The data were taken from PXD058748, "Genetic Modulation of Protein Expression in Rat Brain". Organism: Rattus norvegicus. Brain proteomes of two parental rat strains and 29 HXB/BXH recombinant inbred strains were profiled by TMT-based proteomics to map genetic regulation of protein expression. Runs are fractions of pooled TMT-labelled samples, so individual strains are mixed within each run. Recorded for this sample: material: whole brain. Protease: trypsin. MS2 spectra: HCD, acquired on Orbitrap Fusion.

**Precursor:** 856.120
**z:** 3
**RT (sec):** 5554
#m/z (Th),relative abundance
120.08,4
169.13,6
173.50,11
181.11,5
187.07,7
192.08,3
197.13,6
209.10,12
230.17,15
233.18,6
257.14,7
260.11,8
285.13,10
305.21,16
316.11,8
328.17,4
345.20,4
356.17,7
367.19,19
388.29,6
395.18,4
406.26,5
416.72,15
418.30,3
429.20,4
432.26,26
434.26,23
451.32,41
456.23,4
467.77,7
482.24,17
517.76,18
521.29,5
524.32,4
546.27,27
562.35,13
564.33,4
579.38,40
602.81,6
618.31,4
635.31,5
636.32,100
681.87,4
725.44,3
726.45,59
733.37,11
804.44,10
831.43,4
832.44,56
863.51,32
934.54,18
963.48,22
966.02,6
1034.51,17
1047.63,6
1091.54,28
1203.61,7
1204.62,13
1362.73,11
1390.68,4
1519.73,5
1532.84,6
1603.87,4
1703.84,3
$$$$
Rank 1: (+304.21)-ESDPVMAGIGEEIAHFQK(+304.21)
Probability: 99%
Formula: C101[13C]14H182N24[15N]4O35S | Intensity explained: 80% | Bond coverage: 16 of 17 | Source protein: Nucleoporin 214 (Nup214, D4ACK1) | Residues: 694-711 | Organism: Rattus norvegicus | Measured neutral mass: 2565.338 Da | Order taken from the database: G10-E11
Annotation: {"imm(F)": 120.08, "PV-CO internal": 169.13, "AH-CO internal": 181.11, "GE internal": 187.07, "PV internal": 197.13, "AH internal": 209.10, "HF-CO internal": 257.14, "MAG internal": 260.11, "HF internal": 285.13, "whole tag": 305.21, "GEE internal": 316.11, "PVM internal": 328.17, "AHF internal": 356.17, "a1+": 406.26, "IGEE internal": 429.20, "y4++": 432.26, "b1+": 434.26, "y1+": 451.32, "PVMAG internal": 456.23, "y5++": 467.77, "b2+": 521.29, "y6++": 524.32, "y2-NH3+": 562.35, "y2+": 579.38, "b3-H2O+": 618.31, "b3+": 636.32, "y9++": 681.87, "y3+": 726.45, "b4+": 733.37, "a5+": 804.44, "b5+": 832.44, "y4+": 863.51, "y5+": 934.54, "b6+": 963.48, "y15++": 966.02, "b7+": 1034.51, "y6+": 1047.63, "b8+": 1091.54, "b9+": 1204.62, "y9+": 1362.73, "b11+": 1390.68, "b12+": 1519.73, "y11+": 1532.84, "y12+": 1603.87, "b14+": 1703.84}